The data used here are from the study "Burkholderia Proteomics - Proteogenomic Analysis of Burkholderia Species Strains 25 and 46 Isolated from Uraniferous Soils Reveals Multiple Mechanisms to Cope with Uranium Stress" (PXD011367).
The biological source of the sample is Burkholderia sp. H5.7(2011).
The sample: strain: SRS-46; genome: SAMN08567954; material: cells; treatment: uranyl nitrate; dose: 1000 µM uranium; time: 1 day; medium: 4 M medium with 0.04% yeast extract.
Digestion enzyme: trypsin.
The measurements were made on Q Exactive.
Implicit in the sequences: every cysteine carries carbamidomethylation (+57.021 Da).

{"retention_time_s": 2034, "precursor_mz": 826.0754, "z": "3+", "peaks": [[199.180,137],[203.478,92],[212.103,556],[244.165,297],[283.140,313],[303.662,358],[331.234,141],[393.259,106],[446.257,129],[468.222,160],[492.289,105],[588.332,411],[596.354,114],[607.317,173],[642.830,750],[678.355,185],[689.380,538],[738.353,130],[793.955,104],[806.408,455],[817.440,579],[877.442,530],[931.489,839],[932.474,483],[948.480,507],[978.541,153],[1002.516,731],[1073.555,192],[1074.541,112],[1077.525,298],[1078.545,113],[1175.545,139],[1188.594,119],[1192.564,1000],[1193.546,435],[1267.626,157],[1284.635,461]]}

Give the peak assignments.
331.234	y3
446.257	y4
588.332	y6
689.380	y7
817.440	y8
931.489	y9
1002.516	y10
1073.555	y11
1284.635	y13
642.830	y13++
492.289	b5
607.317	b6
678.355	b7
806.408	b8
877.442	b9
948.480	b10
1077.525	b11
1192.564	b12
1267.626	y13-NH3
1175.545	b12-NH3
199.180	a2
212.103	int PN
283.140	int PNA

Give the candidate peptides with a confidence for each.
1. LLGHADAQAAEDPNAANQTAADAIK (confidence 0.99)

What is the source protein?
Peptidase M23 (WT26_13050, A0A1B4PSB0, Burkholderia cepacia), residues 14 to 38 (not unique: other genes encoding it, 10).

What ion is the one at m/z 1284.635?
The peak at m/z 1284.635 comes from y13, that is, the last 13 residues (PNAANQTAADAIK), charge 1+.

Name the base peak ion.
At m/z 1192.564 the ion is b12, which denotes the first 12 residues (LLGHADAQAAED), charge 1+.